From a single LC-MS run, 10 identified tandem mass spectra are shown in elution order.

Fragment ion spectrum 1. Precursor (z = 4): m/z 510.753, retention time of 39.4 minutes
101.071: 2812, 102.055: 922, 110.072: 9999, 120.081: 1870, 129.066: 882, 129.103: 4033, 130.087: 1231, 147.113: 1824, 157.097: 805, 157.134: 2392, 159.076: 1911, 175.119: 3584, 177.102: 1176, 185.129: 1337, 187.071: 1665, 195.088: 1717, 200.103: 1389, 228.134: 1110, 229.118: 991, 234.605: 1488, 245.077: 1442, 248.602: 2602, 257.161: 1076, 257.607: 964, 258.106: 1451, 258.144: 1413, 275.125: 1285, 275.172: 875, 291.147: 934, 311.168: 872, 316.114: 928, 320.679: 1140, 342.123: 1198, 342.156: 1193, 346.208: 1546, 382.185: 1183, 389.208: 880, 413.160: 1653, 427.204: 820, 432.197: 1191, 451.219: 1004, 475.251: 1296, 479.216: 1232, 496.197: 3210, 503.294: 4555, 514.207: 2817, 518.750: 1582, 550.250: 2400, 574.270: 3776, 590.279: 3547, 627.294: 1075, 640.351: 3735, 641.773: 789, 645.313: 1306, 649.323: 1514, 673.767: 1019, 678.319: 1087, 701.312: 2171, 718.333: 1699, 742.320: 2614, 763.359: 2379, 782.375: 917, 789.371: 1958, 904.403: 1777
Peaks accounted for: y1 = 175.119; y5 = 503.294; y6 = 640.351; y6^2+ = 320.679; y7^2+ = 389.208; y10^2+ = 518.750; b3 = 342.156; b4 = 479.216; b5 = 550.250; b6 = 649.323; b7 = 763.359; b7^2+ = 382.185; y11-NH3^2+ = 574.270; a2 = 177.102; a4 = 451.219; internal GTV = 258.144; immonium Q = 101.071; immonium H = 110.072; immonium F = 120.081
Putative peptide: GFHHAVNIQGSDHHGTVAR
Assignment confidence: secure
Explained intensity: 40%; Backbone bonds with an ion: 10 of 18; Species: Bordetella bronchiseptica; Precursor neutral mass: 2038.983 Da

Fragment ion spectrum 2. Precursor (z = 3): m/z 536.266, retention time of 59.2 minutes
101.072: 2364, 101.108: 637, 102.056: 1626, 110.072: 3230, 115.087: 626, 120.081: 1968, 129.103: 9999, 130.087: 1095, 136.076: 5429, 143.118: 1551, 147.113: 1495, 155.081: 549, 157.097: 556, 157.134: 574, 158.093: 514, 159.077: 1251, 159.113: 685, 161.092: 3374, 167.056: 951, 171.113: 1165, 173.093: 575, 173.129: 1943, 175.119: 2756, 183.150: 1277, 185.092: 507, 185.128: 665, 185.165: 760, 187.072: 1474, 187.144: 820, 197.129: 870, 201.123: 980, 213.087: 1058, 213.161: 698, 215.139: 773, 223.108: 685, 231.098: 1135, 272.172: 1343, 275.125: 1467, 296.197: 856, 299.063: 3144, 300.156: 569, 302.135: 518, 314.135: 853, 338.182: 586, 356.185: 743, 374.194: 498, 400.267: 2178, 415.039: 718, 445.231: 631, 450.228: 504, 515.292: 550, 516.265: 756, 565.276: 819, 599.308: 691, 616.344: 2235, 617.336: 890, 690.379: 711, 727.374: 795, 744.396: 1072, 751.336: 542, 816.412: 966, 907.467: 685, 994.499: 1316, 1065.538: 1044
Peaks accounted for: y2 = 161.092; b2 = 275.125; b3 = 374.194; b4 = 445.231; b5 = 516.265; b8 = 816.412; b3-H2O = 356.185; b6-H2O = 599.308; b6-H2O^2+ = 300.156; b9-H2O^2+ = 450.228; b11-H2O^2+ = 565.276; immonium Q = 101.072; immonium E = 102.056; immonium H = 110.072
Putative peptide: HHVAATQATETEAVAA
Assignment confidence: probable
Explained intensity: 22%; Backbone bonds with an ion: 6 of 15; Species: Bordetella bronchiseptica; Precursor neutral mass: 1605.776 Da
Likely co-fragmented peptide: KVLTVASYQTDKPR/3 at m/z 535.97, with y1 = 175.119; y2 = 272.172; y3 = 400.267; y4 = 515.292; y5 = 616.344; y6 = 744.396; y7 = 907.467; y8 = 994.499; y9 = 1065.538

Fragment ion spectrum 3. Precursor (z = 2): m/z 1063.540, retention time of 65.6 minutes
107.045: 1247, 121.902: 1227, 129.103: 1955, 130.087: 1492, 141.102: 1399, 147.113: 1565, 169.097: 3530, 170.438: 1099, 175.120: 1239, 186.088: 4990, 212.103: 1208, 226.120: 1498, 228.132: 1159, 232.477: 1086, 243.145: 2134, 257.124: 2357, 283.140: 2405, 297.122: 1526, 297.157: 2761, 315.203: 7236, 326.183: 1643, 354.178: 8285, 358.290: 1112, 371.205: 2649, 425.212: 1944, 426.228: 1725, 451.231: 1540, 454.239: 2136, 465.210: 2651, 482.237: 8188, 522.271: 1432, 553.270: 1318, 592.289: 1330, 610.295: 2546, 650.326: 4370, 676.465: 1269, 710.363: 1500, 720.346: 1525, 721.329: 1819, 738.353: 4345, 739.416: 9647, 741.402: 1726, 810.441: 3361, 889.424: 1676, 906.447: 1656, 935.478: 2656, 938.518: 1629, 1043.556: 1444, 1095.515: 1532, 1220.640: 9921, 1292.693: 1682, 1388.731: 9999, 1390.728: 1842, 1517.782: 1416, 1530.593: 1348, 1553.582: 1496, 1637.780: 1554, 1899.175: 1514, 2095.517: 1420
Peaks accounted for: y1 = 147.113; y3 = 315.203; y7 = 739.416; y8 = 810.441; y12 = 1220.640; y14 = 1388.731; y19^2+ = 935.478; b3 = 186.088; b4 = 257.124; b5 = 354.178; b6 = 425.212; b7 = 482.237; b8 = 610.295; b9 = 738.353; b11 = 906.447; y1-H2O = 129.103; y1-NH3 = 130.087; b8-H2O = 592.289; b9-H2O = 720.346; b9-NH3 = 721.329; b11-NH3 = 889.424; a5 = 326.183; a7 = 454.239; a9 = 710.363; internal AP-CO = 141.102; internal AP = 169.097; internal QP = 226.120; internal PGQ = 283.140; internal QPA = 297.157; internal PAPGQ = 451.231; internal PAQQP = 522.271
Putative peptide: GGAAPAGQQPAPGQQAPAQQPAK
Assignment confidence: secure
Explained intensity: 70%; Backbone bonds with an ion: 12 of 22; Species: Bordetella bronchiseptica; Precursor neutral mass: 2125.065 Da

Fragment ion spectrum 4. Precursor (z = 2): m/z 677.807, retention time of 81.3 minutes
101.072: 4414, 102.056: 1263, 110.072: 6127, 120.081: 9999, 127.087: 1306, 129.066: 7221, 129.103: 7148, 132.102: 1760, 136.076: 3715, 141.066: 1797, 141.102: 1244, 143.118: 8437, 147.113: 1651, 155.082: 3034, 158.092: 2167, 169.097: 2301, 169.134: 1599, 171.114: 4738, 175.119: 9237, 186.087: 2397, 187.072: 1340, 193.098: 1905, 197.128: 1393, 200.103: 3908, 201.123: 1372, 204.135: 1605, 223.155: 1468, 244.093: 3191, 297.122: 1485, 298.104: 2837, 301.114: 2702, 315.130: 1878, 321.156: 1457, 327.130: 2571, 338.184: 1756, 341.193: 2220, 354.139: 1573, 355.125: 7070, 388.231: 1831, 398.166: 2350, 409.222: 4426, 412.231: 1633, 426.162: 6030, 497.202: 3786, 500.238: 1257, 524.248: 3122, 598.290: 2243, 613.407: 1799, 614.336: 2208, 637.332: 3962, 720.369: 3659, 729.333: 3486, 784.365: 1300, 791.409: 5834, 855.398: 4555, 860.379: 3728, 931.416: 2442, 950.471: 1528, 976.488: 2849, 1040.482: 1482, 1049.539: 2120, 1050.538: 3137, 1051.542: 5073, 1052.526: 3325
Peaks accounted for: y1 = 175.119; y2 = 338.184; y3 = 409.222; y4 = 524.248; y5 = 637.332; y6 = 784.365; y7 = 855.398; y9 = 1040.482; b2 = 129.066; b3 = 200.103; b4 = 315.130; y1-NH3 = 158.092; y2-NH3 = 321.156; y6-CH4SO = 720.369; y7-CH4SO = 791.409; y9-CH4SO = 976.488; b4-H2O = 297.122; b5-H2O = 354.139; a2 = 101.072; internal GAD = 244.093; internal DGQ = 301.114; immonium Y = 136.076
Putative peptide: AGADGQAM(+15.99)IDAYR
Assignment confidence: secure
Explained intensity: 37%; Backbone bonds with an ion: 10 of 12; Species: Bordetella bronchiseptica; Precursor neutral mass: 1353.599 Da

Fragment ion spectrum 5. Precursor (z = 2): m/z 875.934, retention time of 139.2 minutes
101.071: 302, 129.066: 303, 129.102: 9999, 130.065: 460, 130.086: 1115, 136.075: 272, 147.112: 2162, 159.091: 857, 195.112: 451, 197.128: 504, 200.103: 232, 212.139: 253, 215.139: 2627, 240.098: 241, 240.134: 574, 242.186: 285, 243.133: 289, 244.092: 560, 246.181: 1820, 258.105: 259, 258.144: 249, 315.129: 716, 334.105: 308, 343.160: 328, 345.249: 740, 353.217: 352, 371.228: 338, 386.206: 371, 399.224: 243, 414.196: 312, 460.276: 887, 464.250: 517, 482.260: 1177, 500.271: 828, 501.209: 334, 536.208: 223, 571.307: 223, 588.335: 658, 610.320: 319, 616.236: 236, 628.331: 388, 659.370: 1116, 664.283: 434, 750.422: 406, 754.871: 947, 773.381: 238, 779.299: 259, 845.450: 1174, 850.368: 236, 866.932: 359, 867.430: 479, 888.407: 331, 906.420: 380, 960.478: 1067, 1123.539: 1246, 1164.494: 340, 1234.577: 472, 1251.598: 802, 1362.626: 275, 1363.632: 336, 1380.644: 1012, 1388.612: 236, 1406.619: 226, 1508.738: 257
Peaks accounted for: y1 = 147.112; y2 = 246.181; y3 = 345.249; y4 = 460.276; y5 = 588.335; y6 = 659.370; y7 = 845.450; y8 = 960.478; y9 = 1123.539; y10 = 1251.598; y11 = 1380.644; y12 = 1508.738; y12^2+ = 754.871; b2 = 243.133; b3 = 371.228; b4 = 500.271; b5 = 628.331; b7 = 906.420; b11 = 1406.619; y1-H2O = 129.102; y1-NH3 = 130.086; y5-NH3 = 571.307; y10-NH3 = 1234.577; y11-H2O = 1362.626; b3-H2O = 353.217; b4-H2O = 482.260; b5-H2O = 610.320; b6-H2O = 773.381; b7-H2O = 888.407; b11-H2O = 1388.612; a2 = 215.139; p-H2O^2+ = 866.932; internal AQ = 200.103; internal KE-H2O = 240.134; internal IK = 242.186; internal QD = 244.092; internal KE = 258.144; internal AQD = 315.129; internal QDV = 343.160; internal AQDV = 414.196; internal DWAQ = 501.209; immonium Q = 101.071; immonium Y = 136.075; immonium W = 159.091; p-H2O^2+ isotope = 867.430; y11-H2O isotope = 1363.632
Putative peptide: EIKEQYDWAQDVVK
Assignment confidence: secure
Explained intensity: 87%; Backbone bonds with an ion: 12 of 13; Species: Bordetella bronchiseptica; Precursor neutral mass: 1749.853 Da

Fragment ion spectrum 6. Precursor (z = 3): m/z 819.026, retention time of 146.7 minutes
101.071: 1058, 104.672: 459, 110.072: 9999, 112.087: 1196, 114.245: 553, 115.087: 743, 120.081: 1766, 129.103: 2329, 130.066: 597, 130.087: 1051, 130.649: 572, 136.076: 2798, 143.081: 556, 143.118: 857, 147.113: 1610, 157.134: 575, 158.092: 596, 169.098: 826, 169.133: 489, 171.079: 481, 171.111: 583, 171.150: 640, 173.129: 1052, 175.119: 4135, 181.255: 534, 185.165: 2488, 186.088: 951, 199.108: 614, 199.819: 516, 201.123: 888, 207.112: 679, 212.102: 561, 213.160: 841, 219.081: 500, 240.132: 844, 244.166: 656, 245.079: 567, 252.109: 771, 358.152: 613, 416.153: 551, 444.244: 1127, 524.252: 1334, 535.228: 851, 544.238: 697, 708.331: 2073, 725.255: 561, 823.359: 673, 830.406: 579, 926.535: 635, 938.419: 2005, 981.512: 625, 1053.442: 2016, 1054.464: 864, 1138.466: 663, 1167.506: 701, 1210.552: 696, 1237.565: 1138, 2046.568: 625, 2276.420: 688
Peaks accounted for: y1 = 175.119; y4 = 524.252; y8 = 938.419; y9 = 1053.442; y11 = 1237.565; b3 = 358.152; b9^2+ = 544.238; y1-NH3 = 158.092; b9-H2O^2+ = 535.228; internal YDH = 416.153; immonium H = 110.072; immonium R-NH3 = 112.087; immonium Y = 136.076
Putative peptide: YGHNTVYDHMALDGLEDAYDR
Assignment confidence: probable
Explained intensity: 42%; Backbone bonds with an ion: 7 of 20; Species: Bordetella bronchiseptica; Precursor neutral mass: 2454.056 Da

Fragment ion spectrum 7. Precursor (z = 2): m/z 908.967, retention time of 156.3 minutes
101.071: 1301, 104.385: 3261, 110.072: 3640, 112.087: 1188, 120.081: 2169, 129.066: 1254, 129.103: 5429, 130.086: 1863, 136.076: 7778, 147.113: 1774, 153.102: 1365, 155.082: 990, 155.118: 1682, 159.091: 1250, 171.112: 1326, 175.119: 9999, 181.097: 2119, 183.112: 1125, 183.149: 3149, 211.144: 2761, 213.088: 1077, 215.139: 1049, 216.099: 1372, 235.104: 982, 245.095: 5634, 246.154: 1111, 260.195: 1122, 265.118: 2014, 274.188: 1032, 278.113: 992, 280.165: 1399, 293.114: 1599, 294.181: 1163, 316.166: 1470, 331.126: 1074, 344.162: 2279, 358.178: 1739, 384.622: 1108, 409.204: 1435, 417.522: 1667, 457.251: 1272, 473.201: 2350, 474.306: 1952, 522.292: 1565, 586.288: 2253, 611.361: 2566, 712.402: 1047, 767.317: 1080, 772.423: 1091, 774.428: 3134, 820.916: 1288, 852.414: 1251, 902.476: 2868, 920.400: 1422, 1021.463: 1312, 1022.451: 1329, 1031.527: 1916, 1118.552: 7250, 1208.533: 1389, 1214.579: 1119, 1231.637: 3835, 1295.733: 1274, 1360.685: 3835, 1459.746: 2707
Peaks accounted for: y1 = 175.119; y2 = 274.188; y4 = 474.306; y5 = 611.361; y6 = 774.428; y7 = 902.476; y8 = 1031.527; y9 = 1118.552; y10 = 1231.637; y11 = 1360.685; y12 = 1459.746; y14^2+ = 852.414; b2 = 211.144; b3 = 358.178; b4 = 457.251; b5 = 586.288; b3-CH4SO = 294.181; b5-CH4SO = 522.292; a2 = 183.149; internal PM(+15.99) = 245.095; internal PM(+15.99)V = 344.162; immonium Q = 101.071; immonium H = 110.072; immonium R-NH3 = 112.087; immonium Y = 136.076
Putative peptide: LPM(+15.99)VELSEQYHSLVR
Assignment confidence: secure
Explained intensity: 57%; Backbone bonds with an ion: 13 of 14; Species: Bordetella bronchiseptica; Precursor neutral mass: 1815.919 Da

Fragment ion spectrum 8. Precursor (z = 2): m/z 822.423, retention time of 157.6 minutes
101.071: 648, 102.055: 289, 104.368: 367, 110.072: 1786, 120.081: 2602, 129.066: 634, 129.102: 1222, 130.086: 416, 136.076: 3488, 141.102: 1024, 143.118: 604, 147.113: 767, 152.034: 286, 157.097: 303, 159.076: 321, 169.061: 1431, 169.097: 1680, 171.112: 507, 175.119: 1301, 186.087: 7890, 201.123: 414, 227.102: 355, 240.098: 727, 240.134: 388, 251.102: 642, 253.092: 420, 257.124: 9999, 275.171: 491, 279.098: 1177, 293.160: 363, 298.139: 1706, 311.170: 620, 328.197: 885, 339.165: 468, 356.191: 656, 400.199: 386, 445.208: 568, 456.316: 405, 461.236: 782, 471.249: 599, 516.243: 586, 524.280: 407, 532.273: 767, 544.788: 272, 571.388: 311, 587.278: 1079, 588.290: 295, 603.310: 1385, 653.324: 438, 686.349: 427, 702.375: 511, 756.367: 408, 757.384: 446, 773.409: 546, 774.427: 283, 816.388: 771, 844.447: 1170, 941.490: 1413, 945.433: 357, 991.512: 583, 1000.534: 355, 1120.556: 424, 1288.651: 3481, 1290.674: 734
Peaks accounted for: y1 = 147.113; y3 = 275.171; y5 = 461.236; y6 = 532.273; y7 = 603.310; y8 = 702.375; y9 = 773.409; y10 = 844.447; y11 = 991.512; y12 = 1120.556; y14 = 1288.651; b2 = 186.087; b3 = 257.124; b4 = 356.191; b6 = 524.280; b7 = 653.324; y1-H2O = 129.102; y1-NH3 = 130.086; y2-NH3 = 201.123; b2-NH3 = 169.061; b3-NH3 = 240.098; b4-NH3 = 339.165; a4 = 328.197; internal AG = 129.066; internal PA-CO = 141.102; internal AV-CO = 143.118; internal PA = 169.097; internal AV = 171.112; internal PAE = 298.139; internal PAEF = 445.208; internal PAEFA = 516.243; internal PAEFAA = 587.278; immonium Q = 101.071; immonium E = 102.055; immonium F = 120.081
Putative peptide: GQAVPAEFAAVAAGEGAK
Assignment confidence: secure
Explained intensity: 71%; Backbone bonds with an ion: 13 of 17; Species: Bordetella bronchiseptica; Precursor neutral mass: 1642.831 Da

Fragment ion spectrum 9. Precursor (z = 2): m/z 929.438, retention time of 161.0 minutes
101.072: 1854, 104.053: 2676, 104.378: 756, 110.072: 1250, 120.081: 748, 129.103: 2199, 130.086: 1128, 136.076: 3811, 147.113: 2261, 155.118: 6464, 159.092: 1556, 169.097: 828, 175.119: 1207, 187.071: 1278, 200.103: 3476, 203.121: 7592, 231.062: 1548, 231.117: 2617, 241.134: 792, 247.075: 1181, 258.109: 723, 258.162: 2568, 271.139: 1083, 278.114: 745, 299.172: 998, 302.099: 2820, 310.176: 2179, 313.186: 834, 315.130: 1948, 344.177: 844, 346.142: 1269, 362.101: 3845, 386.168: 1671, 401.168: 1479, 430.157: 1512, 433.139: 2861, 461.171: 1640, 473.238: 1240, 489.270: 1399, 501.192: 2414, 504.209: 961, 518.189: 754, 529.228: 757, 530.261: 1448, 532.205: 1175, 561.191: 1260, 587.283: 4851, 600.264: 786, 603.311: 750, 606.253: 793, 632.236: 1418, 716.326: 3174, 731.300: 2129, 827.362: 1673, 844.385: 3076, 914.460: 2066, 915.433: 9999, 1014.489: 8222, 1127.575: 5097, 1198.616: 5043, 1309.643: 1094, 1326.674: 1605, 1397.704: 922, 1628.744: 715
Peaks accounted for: y1 = 147.113; y2 = 310.176; y3 = 473.238; y4 = 530.261; y5 = 587.283; y6 = 716.326; y8 = 915.433; y10 = 1127.575; y11 = 1198.616; y12 = 1326.674; y13 = 1397.704; b2 = 231.117; b3 = 346.142; b4 = 461.171; b5 = 532.205; b7 = 731.300; b8 = 844.385; b10 = 1014.489; y1-H2O = 129.103; y1-NH3 = 130.086; y12-NH3 = 1309.643; b8-NH3 = 827.362; a2 = 203.121; a5 = 504.209; internal DA = 187.071; internal AQ = 200.103; internal DD = 231.062; internal MD = 247.075; internal QE = 258.109; internal AQA = 271.139; internal GGY = 278.114; internal VAQ = 299.172; internal DDA = 302.099; internal QAI = 313.186; internal DAQ = 315.130; internal MDD = 362.101; internal DAQA = 386.168; internal DDAQ = 430.157; internal MDDA = 433.139; immonium Q = 101.072; immonium M = 104.053; immonium Y = 136.076
Putative peptide: VMDDAQAIVAQEGGYYK
Assignment confidence: secure
Explained intensity: 77%; Backbone bonds with an ion: 15 of 16; Species: Bordetella bronchiseptica; Precursor neutral mass: 1856.861 Da

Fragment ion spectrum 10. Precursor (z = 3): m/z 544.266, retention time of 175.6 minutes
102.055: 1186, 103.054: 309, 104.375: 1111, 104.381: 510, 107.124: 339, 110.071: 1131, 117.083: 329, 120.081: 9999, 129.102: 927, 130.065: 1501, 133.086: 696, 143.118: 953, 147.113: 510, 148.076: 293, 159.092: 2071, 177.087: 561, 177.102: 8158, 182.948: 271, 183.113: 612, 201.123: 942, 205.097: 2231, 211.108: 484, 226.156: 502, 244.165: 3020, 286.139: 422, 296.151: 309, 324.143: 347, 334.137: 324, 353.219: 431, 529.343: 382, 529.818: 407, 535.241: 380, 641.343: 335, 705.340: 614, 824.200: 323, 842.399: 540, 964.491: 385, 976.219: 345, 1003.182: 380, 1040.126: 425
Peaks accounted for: y1 = 147.113; y2 = 244.165; y6 = 705.340; y7 = 842.399; b2 = 205.097; b3 = 334.137; y1-H2O = 129.102; y2-H2O = 226.156; y6-CH4SO = 641.343; a2 = 177.102; internal EVG = 286.139; internal WH-CO = 296.151; internal WH = 324.143; immonium E = 102.055; immonium H = 110.071; immonium F = 120.081; immonium W = 159.092
Putative peptide: GFEVGIWHGM(+15.99)WAPK
Assignment confidence: probable
Explained intensity: 73%; Backbone bonds with an ion: 6 of 13; Species: Bordetella bronchiseptica; Precursor neutral mass: 1629.776 Da

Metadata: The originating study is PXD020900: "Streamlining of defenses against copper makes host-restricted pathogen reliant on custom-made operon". The sample material stems from Bordetella bronchiseptica. Conditions of this sample: material: cells; medium: Stainer-Scholte medium. The proteins had been digested by trypsin. Instrument of acquisition: Q Exactive.